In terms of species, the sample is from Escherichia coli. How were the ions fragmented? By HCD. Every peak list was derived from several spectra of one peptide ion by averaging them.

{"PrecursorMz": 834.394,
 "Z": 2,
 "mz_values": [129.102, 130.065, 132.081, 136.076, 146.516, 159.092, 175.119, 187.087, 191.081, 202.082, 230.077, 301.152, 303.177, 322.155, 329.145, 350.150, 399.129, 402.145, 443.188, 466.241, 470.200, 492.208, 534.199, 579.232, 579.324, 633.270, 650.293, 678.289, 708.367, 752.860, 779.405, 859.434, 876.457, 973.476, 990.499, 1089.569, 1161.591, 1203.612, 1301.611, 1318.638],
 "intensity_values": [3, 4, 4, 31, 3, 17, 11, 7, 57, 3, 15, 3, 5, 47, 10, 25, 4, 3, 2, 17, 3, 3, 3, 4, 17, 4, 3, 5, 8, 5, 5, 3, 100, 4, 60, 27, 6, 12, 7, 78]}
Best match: YWN[Deamidated]NVNPAEIYQR
Assignment confidence: 95%
Modifications: deamidation on N3
Elemental formula: C76H106N20O23
Cleavages seen: 12 of 12
From protein: Putative oxidoreductase YgfK (ygfK, Q46811)
Protein positions: 861-873
Organism: Escherichia coli
Order not fixed by the main ion series: none
Peak assignments: 175.119 y1 +R; 303.177 y2 +Q; 466.241 y3 +Y; 579.324 y4 +I; 708.367 y5 +E; 779.405 y6 +A; 876.457 y7 +P; 990.499 y8 +N; 1089.569 y9 +V; 1203.612 y10 +N; 1318.638 y11 +N[Deamidated]; 752.860 y12++ +W; 350.150 b2 +YW; 678.289 b5 +N[Deamidated]NV; 859.434 y7-NH3; 973.476 y8-NH3; 1301.611 y11-NH3; 322.155 a2; 650.293 a5; 202.082 internal-N[Deamidated]N-CO; 230.077 internal-N[Deamidated]N; 329.145 internal-N[Deamidated]NV; 443.188 internal-N[Deamidated]NVN; 136.076 Y immonium; 159.092 W immonium